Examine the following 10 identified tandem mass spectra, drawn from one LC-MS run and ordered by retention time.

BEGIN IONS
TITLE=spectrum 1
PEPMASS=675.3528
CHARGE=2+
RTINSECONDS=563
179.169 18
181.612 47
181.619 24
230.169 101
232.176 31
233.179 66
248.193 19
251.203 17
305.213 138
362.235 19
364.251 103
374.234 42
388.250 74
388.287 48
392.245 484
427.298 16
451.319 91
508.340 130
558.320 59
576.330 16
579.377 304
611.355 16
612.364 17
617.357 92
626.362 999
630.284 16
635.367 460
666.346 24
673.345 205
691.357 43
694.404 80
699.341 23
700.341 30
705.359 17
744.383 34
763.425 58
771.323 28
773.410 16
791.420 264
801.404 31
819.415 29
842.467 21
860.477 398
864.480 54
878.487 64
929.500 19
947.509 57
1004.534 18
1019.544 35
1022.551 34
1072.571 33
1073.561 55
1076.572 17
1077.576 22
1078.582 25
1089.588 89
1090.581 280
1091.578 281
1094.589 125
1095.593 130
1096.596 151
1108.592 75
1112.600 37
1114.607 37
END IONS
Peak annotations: y1 451.319 | y2 508.340 | y3 579.377 | y4 694.404 | b1 392.245 | b4 771.323 | y5-H3PO4 763.425 | y6-H3PO4 860.477 | b3-H3PO4 558.320 | b4-H3PO4 673.345 | b5-H3PO4 744.383 | b6-H3PO4 801.404 | a1 364.251 | parent-H3PO4++ 626.362 | parent-H2O++ 666.346 | intact tag 305.213
Peptide candidates:
1. (+304.21)-SPS(+79.97)DAGK(+304.21), probability 95%
Precursor neutral mass: 1348.691 Da

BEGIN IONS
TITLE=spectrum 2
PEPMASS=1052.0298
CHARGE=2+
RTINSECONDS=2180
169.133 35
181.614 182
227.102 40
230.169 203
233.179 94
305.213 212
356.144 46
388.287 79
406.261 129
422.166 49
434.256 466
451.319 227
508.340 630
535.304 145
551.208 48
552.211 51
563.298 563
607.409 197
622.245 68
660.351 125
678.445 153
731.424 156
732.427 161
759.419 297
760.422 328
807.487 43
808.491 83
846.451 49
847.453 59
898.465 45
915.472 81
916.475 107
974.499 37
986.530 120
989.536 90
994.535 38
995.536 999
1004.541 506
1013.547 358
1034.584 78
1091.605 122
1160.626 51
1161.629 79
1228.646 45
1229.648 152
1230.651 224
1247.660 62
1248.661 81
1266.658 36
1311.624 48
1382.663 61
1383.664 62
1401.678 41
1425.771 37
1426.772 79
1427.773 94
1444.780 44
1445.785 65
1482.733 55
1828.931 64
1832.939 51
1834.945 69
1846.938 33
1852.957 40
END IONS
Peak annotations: y1 451.319 | y2 508.340 | y3 607.409 | y4 678.445 | y5 807.487 | b1 434.256 | b2 563.298 | b3 660.351 | b4 759.419 | b5 846.451 | b6-H3PO4 915.472 | a1 406.261 | a2 535.304 | a4 731.424 | internal PEE 356.144 | intact tag 305.213
Peptide candidates:
1. (+304.21)-EEPVSS(+79.97)GPEEAVGK(+304.21), probability 95%
Precursor neutral mass: 2102.045 Da

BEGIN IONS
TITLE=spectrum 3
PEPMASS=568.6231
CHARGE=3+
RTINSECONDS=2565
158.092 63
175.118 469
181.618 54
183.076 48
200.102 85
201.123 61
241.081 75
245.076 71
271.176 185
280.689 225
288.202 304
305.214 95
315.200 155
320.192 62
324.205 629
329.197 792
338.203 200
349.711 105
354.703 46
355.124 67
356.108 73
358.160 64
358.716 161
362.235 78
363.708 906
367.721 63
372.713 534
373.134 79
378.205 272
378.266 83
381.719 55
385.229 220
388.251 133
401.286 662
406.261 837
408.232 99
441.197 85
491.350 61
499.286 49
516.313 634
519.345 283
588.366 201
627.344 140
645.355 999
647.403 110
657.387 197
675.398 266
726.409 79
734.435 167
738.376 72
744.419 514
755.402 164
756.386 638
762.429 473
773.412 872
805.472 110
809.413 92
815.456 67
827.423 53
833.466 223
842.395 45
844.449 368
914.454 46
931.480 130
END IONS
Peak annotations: y1 175.118 | y2 288.202 | y3 401.286 | y4 516.313 | y5 645.355 | y6 773.412 | y7 844.449 | y8 931.480 | b1 406.261 | b2 519.345 | y1-NH3 158.092 | y2-NH3 271.176 | y4-NH3 499.286 | y5-H2O 627.344 | y6-H2O 755.402 | y6-NH3 756.386 | y6-H2O++ 378.205 | y7-NH3 827.423 | y8-NH3 914.454 | b3-H3PO4 588.366 | b4-H3PO4 675.398 | b5-H3PO4 762.429 | b5-H2O 842.395 | b6-H3PO4 833.466 | a1 378.266 | a2 491.350 | internal AQ 200.102 | internal ED 245.076 | internal QED-H2O 355.124 | internal EDI 358.160 | internal QED 373.134 | intact tag 305.214
Peptide candidates:
1. (+304.21)-TLS(+79.97)SSAQEDIIR, probability 90%
2. (+304.21)-TLSS(+79.97)SAQEDIIR, probability 10%
Same sequence; the site is what is uncertain.
Precursor neutral mass: 1702.847 Da

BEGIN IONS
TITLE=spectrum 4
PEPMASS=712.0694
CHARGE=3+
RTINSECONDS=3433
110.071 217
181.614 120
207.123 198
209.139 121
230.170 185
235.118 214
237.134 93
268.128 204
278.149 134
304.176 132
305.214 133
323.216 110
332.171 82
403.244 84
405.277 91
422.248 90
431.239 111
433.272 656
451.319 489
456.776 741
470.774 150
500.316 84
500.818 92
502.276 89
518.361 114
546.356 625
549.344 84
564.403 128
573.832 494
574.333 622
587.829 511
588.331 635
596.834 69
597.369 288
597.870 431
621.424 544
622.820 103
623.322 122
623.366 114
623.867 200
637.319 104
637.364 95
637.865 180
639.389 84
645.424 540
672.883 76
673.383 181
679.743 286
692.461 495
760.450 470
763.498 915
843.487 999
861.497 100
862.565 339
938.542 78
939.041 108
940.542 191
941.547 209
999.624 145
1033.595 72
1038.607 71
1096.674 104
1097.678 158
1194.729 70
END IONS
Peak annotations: y1 451.319 | y2 564.403 | y3 621.424 | y4 692.461 | y5 763.498 | y6 862.565 | y7 999.624 | y7++ 500.316 | y8 1096.674 | y9++ 597.369 | b1 433.272 | b2 546.356 | b3 645.424 | b4 760.450 | b5-H3PO4 843.487 | b6-H3PO4 940.542 | b8-H3PO4++ 587.829 | b9-H3PO4++ 637.364 | b10-H3PO4++ 672.883 | a1 405.277 | a2 518.361 | internal PH-CO 207.123 | internal HV-CO 209.139 | internal PH 235.118 | internal HV 237.134 | internal PPH 332.171 | internal PPHV 431.239 | internal PPHVA 502.276 | Imm-H 110.071 | intact tag 305.214 | y7++ isotope 500.818 | b8-H3PO4++ isotope 588.331 | b6-H3PO4 isotope 941.547
Peptide candidates:
1. (+304.21)-QIVDT(+79.97)PPHVAAGLK(+304.21), probability 99%
Precursor neutral mass: 2133.186 Da

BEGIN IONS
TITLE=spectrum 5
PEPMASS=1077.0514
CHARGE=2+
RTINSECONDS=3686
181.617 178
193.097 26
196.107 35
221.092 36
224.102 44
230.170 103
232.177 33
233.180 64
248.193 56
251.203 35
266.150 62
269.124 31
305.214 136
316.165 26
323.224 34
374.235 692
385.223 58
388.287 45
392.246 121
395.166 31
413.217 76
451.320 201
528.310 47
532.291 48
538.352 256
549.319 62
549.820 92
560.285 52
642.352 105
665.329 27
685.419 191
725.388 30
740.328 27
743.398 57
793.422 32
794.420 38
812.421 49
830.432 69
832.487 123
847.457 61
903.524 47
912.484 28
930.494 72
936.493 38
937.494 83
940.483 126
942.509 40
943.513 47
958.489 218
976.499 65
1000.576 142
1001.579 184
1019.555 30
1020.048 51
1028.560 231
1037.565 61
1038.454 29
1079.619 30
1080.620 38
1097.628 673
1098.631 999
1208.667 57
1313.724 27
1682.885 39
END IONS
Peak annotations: y1 451.320 | y2 538.352 | y3 685.419 | y4 832.487 | y5 903.524 | y6 1000.576 | y7 1097.628 | y7++ 549.319 | b4 740.328 | y7-H2O 1079.619 | y8-NH3 1208.667 | b3-H3PO4 528.310 | b4-H3PO4 642.352 | b5-H3PO4 743.398 | b6-H3PO4 830.432 | b7-H3PO4 958.489 | b7-H2O 1038.454 | internal PPA 266.150 | internal PGN 269.124 | internal PAF 316.165 | internal PPAF 413.217 | internal PPAFF 560.285 | intact tag 305.214 | y7-H2O isotope 1080.620
Peptide candidates:
1. (+304.21)-S(+79.97)PGNTSQPPAFFSK(+304.21), probability 99%
Precursor neutral mass: 2152.088 Da

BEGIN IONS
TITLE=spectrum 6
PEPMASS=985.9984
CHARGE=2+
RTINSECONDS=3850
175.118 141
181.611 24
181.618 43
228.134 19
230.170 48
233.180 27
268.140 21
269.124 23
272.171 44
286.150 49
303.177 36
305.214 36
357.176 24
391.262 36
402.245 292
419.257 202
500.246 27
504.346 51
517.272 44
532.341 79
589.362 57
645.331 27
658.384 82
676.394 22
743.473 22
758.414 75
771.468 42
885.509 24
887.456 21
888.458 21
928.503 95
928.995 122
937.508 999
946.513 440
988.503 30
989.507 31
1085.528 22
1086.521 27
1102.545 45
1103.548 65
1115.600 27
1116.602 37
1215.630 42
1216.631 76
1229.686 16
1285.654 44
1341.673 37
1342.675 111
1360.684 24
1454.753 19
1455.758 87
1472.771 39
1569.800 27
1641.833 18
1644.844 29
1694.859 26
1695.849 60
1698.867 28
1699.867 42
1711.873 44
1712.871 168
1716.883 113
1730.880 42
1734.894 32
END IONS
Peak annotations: y1 175.118 | y2 303.177 | y3 402.245 | y4 517.272 | y5 645.331 | y6 758.414 | y7 887.456 | y8 988.503 | y9 1102.545 | y10 1215.630 | b1 419.257 | b2 532.341 | b3 589.362 | y2-NH3 286.150 | y4-NH3 500.246 | y9-NH3 1085.528 | y12-H3PO4 1341.673 | y13-H3PO4 1454.753 | b4-H3PO4 658.384 | b5-H3PO4 771.468 | b6-H3PO4 885.509 | b8-H3PO4 1115.600 | a1 391.262 | a2 504.346 | internal LQD 357.176 | intact tag 305.214 | y7 isotope 888.458 | y8 isotope 989.507 | b8-H3PO4 isotope 1116.602
Peptide candidates:
1. (+304.21)-NLGS(+79.97)INTELQDVQR, probability 99%
Precursor neutral mass: 1969.982 Da

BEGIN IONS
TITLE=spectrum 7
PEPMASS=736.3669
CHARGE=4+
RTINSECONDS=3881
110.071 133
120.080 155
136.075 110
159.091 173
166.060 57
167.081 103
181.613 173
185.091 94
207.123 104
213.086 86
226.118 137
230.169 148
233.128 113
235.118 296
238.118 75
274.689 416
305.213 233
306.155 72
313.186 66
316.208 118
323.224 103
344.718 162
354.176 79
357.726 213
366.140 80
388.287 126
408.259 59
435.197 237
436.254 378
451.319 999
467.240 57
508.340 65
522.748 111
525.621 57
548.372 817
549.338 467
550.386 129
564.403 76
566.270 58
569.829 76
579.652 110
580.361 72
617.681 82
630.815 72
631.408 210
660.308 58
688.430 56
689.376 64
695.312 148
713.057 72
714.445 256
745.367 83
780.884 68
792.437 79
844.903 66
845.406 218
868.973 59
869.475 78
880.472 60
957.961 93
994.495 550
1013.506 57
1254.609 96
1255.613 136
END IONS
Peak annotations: y1 451.319 | y2 548.372 | y2++ 274.689 | b1 436.254 | b2 549.338 | b4 792.437 | b6 994.495 | b8 1254.609 | b12++ 844.903 | y3-H3PO4 631.408 | y3-H3PO4++ 316.208 | a1 408.259 | internal DP-CO 185.091 | internal PH-CO 207.123 | internal DP 213.086 | internal PQ 226.118 | internal PH 235.118 | internal PHA 306.155 | internal PQQ 354.176 | internal PHAE 435.197 | internal PYPHA 566.270 | internal PHAEPQ 660.308 | internal PYPHAE 695.312 | Imm-H 110.071 | Imm-Y 136.075 | Imm-W 159.091 | intact tag 305.213 | b8 isotope 1255.613
Peptide candidates:
1. (+304.21)-MLWGSDPYPHAEPQQATT(+79.97)PK(+304.21), probability 90%
Precursor neutral mass: 2941.438 Da

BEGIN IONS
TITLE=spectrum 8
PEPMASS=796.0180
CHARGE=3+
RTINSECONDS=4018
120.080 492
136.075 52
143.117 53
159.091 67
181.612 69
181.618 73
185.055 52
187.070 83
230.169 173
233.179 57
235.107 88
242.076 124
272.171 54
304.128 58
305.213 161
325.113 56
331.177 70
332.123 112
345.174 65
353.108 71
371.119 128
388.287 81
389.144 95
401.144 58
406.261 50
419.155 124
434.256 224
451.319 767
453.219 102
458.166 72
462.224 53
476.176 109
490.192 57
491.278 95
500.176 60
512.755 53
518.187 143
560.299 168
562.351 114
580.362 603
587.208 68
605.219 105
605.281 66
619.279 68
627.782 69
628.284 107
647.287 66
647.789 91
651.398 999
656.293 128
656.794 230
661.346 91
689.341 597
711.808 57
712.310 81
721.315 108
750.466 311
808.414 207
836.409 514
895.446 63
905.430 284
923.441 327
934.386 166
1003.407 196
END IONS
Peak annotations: y1 451.319 | y2 580.362 | y3 651.398 | y4 750.466 | b1 434.256 | b2 491.278 | b5 934.386 | y2-H2O 562.351 | b3-H3PO4 560.299 | b4-H3PO4 689.341 | b5-H3PO4 836.409 | b6-H3PO4 923.441 | b6-H2O 1003.407 | a1 406.261 | internal GE 187.070 | internal FS 235.107 | Imm-F 120.080 | intact tag 305.213
Peptide candidates:
1. (+304.21)-EGS(+79.97)EFSFS(+79.97)DGEVAEK(+304.21), probability 99%
Precursor neutral mass: 2385.032 Da

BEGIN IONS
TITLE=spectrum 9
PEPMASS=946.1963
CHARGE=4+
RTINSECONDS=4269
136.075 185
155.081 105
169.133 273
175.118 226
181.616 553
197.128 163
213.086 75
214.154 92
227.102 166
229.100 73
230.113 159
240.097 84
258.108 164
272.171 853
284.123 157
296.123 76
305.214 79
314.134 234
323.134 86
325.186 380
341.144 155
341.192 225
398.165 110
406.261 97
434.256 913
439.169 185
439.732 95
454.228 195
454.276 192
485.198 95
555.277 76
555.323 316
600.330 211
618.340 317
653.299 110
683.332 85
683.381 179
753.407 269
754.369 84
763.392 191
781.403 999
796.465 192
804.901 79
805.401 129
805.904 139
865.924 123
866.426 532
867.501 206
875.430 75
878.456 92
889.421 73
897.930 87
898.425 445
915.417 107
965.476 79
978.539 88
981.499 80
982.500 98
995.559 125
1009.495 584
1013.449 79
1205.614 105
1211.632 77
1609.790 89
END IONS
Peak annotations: y1 175.118 | y2 272.171 | y3 439.169 | y5 653.299 | y8 965.476 | b1 434.256 | b3 618.340 | b4 781.403 | b5 878.456 | b6 1009.495 | b8 1205.614 | y3-H3PO4 341.192 | y4-H3PO4 454.276 | y5-H3PO4 555.323 | y6-H3PO4 683.381 | y7-H3PO4 796.465 | y8-H3PO4 867.501 | y9-H3PO4 995.559 | y11-H3PO4 1211.632 | y15-H3PO4++ 804.901 | b3-H2O 600.330 | b4-H2O 763.392 | a1 406.261 | a4 753.407 | a6 981.499 | internal PG 155.081 | internal PV-CO 169.133 | internal PV 197.128 | internal PE 227.102 | internal PM 229.100 | internal TQ 230.113 | internal QE-H2O 240.097 | internal QE 258.108 | internal PGE 284.123 | internal PES-H2O 296.123 | internal PES 314.134 | internal PVQ 325.186 | internal PGEN 398.165 | internal PVQE 454.228 | internal PGENS 485.198 | internal PVQET 555.277 | internal PVQETQ 683.332 | Imm-Y 136.075 | intact tag 305.214 | y15-H3PO4++ isotope 805.401 | y15-H3PO4++ 2nd isotope 805.904 | a6 isotope 982.500
Peptide candidates:
1. (+304.21)-EPSYPMPVQETQAPESPGENSEQALQTLS(+79.97)PR, probability 99%
Precursor neutral mass: 3780.756 Da

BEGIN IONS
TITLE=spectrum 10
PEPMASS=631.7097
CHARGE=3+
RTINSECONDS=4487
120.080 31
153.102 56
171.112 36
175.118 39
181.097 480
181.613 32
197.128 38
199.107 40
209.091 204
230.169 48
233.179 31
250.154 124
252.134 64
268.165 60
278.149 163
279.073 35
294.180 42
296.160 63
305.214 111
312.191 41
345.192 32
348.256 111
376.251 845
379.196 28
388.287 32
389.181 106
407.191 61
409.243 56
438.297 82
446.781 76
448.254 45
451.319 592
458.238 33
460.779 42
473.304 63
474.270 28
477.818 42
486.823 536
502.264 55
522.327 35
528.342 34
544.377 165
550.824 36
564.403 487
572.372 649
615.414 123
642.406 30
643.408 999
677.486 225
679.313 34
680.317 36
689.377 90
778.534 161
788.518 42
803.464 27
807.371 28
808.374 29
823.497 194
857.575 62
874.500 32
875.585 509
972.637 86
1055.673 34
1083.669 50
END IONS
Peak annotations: y1 451.319 | y2 564.403 | y3 677.486 | y4 778.534 | y5 875.585 | y5++ 438.297 | y6 972.637 | y6++ 486.823 | b1 376.251 | b2 473.304 | b3 572.372 | b4 643.408 | y5-H2O 857.575 | y6-H2O++ 477.818 | y7-H3PO4 1055.673 | y7-H3PO4++ 528.342 | b6-H3PO4 823.497 | a1 348.256 | a3 544.377 | a4 615.414 | internal VA 171.112 | internal PT-H2O 181.097 | internal PV 197.128 | internal PT 199.107 | internal PVA 268.165 | internal PPT-H2O 278.149 | internal PT(+79.97) 279.073 | internal PTL-H2O 294.180 | internal PPT 296.160 | internal PTL 312.191 | internal PPTL 409.243 | internal PPTLI 522.327 | intact tag 305.214
Peptide candidates:
1. (+304.21)-APVAPT(+79.97)PPTLIK(+304.21), probability 99%
Precursor neutral mass: 1892.107 Da

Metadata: Sample: Homo sapiens. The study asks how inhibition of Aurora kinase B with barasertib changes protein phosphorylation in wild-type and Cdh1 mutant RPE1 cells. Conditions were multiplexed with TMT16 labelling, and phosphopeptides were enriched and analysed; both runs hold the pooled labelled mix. Conditions of this sample: strain: RPE1; material: cells; tmt mix: wild type and Cdh1 mutant, barasertib and untreated. The digestion used trypsin. Acquired on Orbitrap Eclipse with HCD.